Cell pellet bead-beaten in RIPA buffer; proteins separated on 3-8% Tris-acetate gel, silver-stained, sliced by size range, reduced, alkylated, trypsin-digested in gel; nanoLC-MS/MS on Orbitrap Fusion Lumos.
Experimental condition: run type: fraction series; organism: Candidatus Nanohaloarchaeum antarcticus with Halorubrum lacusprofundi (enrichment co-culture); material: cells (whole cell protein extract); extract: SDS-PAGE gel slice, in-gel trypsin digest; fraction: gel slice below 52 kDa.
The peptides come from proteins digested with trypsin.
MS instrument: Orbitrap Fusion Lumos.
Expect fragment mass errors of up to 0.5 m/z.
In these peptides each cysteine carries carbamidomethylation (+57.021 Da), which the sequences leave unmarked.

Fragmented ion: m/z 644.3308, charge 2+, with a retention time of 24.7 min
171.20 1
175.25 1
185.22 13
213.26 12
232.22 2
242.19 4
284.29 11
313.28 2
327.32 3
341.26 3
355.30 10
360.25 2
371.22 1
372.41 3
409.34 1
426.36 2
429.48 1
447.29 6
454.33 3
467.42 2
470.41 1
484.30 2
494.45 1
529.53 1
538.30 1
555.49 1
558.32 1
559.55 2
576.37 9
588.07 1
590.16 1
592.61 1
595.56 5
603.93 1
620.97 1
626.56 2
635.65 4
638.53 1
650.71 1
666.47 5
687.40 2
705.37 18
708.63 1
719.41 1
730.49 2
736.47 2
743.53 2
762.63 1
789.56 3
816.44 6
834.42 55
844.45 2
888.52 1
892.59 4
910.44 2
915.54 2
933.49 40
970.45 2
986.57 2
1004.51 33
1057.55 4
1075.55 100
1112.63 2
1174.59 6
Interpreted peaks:
447.29: y4
576.37: y5 +E
705.37: y6 +E
834.42: y7 +E
933.49: y8 +V
467.42: y8++
1004.51: y9 +A
1075.55: y10 +A
1174.59: y11 +V
213.26: b2 +IV
284.29: b3 +A
355.30: b4 +A
454.33: b5 +V
816.44: y7-H2O
1057.55: y10-H2O
185.22: a2
327.32: a4
Best hit: IVAAVEEESQGR
Confidence: 99%
Mods: none
Chemical formula: C53H90N16O21
Explained intensity: 79%
Backbone bonds with an ion: 8 of 11
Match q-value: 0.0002
Observed mass: 1286.647 Da
Residues whose order the peaks leave open: S9-R12